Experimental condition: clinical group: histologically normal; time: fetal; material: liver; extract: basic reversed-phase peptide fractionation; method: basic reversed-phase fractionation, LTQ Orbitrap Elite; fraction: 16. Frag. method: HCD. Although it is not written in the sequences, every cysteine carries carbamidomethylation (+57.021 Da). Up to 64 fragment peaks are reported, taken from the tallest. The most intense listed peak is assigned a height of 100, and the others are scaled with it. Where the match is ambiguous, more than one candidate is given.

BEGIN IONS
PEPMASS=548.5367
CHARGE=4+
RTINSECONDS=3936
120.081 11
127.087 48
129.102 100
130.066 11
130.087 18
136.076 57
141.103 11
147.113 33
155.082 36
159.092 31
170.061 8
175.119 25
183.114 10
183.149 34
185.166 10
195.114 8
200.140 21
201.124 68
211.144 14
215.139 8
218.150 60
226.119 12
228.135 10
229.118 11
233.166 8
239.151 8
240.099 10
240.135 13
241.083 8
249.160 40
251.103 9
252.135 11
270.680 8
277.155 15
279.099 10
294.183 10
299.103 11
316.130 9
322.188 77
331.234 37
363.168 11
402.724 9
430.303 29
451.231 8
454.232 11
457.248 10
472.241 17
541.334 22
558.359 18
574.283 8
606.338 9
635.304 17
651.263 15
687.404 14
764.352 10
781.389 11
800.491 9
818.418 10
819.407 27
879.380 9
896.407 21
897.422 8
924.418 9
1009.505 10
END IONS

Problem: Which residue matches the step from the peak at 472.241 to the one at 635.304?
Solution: Between the peaks lies a gap of 163.063, matching tyrosine (Y), for which the residue mass is 163.063.

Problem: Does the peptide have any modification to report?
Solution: No, nothing to report.

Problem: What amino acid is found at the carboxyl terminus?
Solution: Lysine (K)

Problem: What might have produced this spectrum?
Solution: {"DLKDYEDQQKQLEQVIAK": "99%"}

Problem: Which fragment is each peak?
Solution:
- y(1)-18, 129.10
- y(1)-17, 130.09
- immonium Y, 136.08
- y(1), 147.11
- y(2)-18, 200.14
- a(2), 201.12
- y(2), 218.15
- b(2), 229.12
- y(3), 331.23
- y(4), 430.30
- b(4)-18, 454.23
- b(4), 472.24
- y(5)-17, 541.33
- y(5), 558.36
- b(5), 635.30
- y(6), 687.40
- b(6), 764.35
- y(7), 800.49
- b(7), 879.38

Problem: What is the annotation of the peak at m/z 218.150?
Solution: The ion at m/z 218.150 is y(2), corresponding to the last 2 residues (AK), charge 1+.